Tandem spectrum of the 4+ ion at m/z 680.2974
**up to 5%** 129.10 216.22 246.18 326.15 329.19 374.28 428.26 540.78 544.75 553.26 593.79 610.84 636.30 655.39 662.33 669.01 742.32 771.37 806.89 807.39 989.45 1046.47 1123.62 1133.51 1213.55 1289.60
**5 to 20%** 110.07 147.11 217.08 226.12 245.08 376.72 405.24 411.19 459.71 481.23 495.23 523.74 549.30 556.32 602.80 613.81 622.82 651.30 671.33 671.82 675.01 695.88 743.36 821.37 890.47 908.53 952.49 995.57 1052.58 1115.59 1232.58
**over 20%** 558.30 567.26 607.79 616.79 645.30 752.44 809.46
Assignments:
771.37 → y13(2+)
806.89 → y14(2+) +A
110.07 → immonium H
807.39 → y14(2+) M+1
Leading candidate: PSGTSQC(cam)EDGSAGGFQHLDMHSEKR
Conf.: 0.60
Could also be: another sequence or form, probability 0.40

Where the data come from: The sample is from Mus musculus. MTBE/MeOH/NH4Cl extraction; protein pellet lysed in urea, reduced, alkylated, trypsin digested, C18 desalted; nanoLC Q Exactive HF-X, DDA, positive mode. Experimental condition: genotype: wild type; health: healthy. The digesting enzyme was trypsin. Fragmentation: HCD; instrument: Q Exactive HF-X.